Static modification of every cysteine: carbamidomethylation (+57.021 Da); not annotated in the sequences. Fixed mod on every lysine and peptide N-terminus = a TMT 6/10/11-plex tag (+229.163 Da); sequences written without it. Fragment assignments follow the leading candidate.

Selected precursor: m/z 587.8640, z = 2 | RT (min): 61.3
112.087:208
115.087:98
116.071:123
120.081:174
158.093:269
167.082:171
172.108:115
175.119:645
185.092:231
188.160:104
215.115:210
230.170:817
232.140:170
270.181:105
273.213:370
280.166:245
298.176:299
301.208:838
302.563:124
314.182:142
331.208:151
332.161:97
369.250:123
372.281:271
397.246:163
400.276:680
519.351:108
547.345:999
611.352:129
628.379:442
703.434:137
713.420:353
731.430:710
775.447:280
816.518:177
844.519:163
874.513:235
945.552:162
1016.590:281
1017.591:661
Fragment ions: no ion series assigned
Peptide call: none found
Observed mass: 1173.713 Da

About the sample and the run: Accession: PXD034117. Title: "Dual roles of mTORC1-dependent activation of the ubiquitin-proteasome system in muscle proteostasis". Organism of origin: Mus musculus. Sample conditions: material: skeletal muscle. Enzyme: trypsin. MS/MS acquired on Q Exactive HF.